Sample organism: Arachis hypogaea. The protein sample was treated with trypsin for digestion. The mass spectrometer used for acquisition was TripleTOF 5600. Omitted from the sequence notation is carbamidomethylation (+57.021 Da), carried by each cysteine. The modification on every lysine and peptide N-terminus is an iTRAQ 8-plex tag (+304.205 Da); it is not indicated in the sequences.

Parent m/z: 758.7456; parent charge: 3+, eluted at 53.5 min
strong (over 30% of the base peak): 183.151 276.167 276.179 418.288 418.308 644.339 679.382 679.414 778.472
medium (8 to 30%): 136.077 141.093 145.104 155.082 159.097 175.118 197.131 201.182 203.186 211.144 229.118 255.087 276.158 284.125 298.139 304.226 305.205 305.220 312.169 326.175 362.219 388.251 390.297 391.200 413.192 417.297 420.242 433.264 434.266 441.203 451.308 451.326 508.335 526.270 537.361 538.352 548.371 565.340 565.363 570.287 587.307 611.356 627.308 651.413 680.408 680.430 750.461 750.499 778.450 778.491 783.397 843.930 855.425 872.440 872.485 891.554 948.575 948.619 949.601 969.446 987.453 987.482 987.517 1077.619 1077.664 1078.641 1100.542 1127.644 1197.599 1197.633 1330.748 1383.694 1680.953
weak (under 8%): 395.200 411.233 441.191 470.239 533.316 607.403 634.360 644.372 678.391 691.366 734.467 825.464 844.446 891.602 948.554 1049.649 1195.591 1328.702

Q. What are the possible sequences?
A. IFNVLGEPIDN(+0.98)LGPVDTR (fairly high)

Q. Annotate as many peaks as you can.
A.
175.118,y1 +R
276.167,y2 +T
391.200,y3 +D
587.307,y5 +PV
644.339,y6 +G
872.440,y8 +N(+0.98)L
987.482,y9 +D
1100.542,y10 +I
1197.599,y11 +P
1383.694,y13 +GE
855.425,y16^2 +NVL
418.288,b1 +I
565.363,b2 +F
679.414,b3 +N
778.472,b4 +V
891.554,b5 +L
948.575,b6 +G
1077.619,b7 +E
570.287,y5-NH3
627.308,y6-NH3
969.446,y9-H2O
390.297,a1
537.361,a2
651.413,a3
284.125,internal GEP

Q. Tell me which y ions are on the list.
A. y1, y2, y3, y5, y6, y8, y9, y10, y11, y13 and y16.

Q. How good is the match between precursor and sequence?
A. The calculated m/z is 758.7476, so the error is -2.7 ppm.

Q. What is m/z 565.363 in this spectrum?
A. The identity of the m/z 565.363 peak is b2: the first 2 residues (IF), charge 1+.

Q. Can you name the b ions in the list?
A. b1, b2, b3, b4, b5, b6 and b7.